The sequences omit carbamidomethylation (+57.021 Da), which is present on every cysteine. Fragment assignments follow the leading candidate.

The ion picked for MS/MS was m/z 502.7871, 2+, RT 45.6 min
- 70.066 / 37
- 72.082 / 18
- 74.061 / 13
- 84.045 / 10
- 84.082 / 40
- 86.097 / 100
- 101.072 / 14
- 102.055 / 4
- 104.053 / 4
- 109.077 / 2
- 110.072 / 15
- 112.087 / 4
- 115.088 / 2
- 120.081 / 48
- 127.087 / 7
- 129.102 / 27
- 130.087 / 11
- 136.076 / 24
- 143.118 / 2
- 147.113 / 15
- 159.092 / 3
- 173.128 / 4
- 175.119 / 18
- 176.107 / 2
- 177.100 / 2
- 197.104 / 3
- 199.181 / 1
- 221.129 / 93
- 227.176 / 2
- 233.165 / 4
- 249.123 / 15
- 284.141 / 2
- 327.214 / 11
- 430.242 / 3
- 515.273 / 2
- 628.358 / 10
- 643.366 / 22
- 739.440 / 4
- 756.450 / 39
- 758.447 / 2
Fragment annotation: y1 +K 147.113, y3 +PW 430.242, y5 +GR 643.366, y6 +L 756.450, b2 +TF 249.123, y1-H2O 129.102, y1-NH3 130.087, a1 74.061, a2 221.129, int(PW) 284.141, int(LGR) 327.214, P immonium 70.066, K-NH3 immonium 84.082, L/I immonium 86.097, R-NH3 immonium 112.087, F immonium 120.081, W immonium 159.092
Call: TFLGRPWK
How sure: probable
Modified residues: none
Monoisotopic mass: 1003.5603 Da
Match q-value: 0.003

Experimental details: The sample is from Arabidopsis thaliana. Sample conditions: strain: Col-0; material: roots; treatment: naphthyl acetic acid; dose: 5 µM; time: 3 days after treatment (17 days growth); medium: 0.3x Murashige and Skoog, 1% sucrose, liquid; extract: anti-GFP co-immunoprecipitation of crosslinked microsomes. The digesting enzyme was trypsin. The measurements were made on Q Exactive.